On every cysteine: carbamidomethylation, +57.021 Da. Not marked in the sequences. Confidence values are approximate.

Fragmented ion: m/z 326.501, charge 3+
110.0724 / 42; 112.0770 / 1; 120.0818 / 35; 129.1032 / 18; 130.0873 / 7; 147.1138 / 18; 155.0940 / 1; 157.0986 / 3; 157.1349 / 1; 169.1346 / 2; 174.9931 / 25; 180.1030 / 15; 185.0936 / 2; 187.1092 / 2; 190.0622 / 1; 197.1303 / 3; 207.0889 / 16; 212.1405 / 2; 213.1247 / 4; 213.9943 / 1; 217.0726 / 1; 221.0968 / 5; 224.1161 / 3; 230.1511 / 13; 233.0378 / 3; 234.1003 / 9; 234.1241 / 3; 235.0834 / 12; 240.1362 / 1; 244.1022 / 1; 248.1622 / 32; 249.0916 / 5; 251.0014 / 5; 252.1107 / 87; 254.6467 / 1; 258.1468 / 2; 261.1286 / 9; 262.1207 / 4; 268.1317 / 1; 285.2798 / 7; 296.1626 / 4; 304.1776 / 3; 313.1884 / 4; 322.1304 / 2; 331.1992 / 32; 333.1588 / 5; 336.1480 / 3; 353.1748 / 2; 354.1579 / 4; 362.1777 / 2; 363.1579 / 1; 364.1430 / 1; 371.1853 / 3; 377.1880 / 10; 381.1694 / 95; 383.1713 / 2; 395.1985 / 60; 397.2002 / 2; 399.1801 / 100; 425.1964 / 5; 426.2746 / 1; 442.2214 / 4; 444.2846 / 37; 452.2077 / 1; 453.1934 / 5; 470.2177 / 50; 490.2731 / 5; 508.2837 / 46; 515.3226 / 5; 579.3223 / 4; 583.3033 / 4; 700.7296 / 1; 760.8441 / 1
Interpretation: HNFAIM[Oxidation]TK
Estimated confidence: 0.99
Other candidates: none
Molecular formula: C43H68N12O12S
Monoisotopic mass: 976.4800 Da
Matched intensity: 85%
Backbone bonds with an ion: 6 of 7
Measured neutral mass: 976.481 Da
Residues the ladder does not order: H1-N2
Labelled peaks: b3 at 399.1801, b3-H2O at 381.1694, b2 at 252.1107, y3 at 395.1985, b4 at 470.2177, y4 at 508.2837, imm. H at 110.0724, y4-CH4SO at 444.2846, imm. F at 120.0818, y3-CH4SO at 331.1992, y2 at 248.1622, y1 at 147.1138, y1-H2O at 129.1032, y2-H2O at 230.1511, b2-NH3 at 235.0834, y3-H2O at 377.1880, b2-H2O at 234.1003, int. IM[Oxidation] at 261.1286, y1-NH3 at 130.0873, int. NFA at 333.1588, b4-NH3 at 453.1934, int. M[Oxidation]T-CO at 221.0968, y4-H2O at 490.2731, int. M[Oxidation]T at 249.0916, y5-CH4SO at 515.3226, a4 at 442.2214, y5 at 579.3223, b5 at 583.3033, int. NF at 262.1207, a2 at 224.1161, a3 at 371.1853, int. NF-CO at 234.1241, int. IM[Oxidation]T at 362.1777, b4-H2O at 452.2077, y4^2 at 254.6467

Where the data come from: The origin of the sample is Homo sapiens. Proteolysis: trypsin. Frag. method: HCD.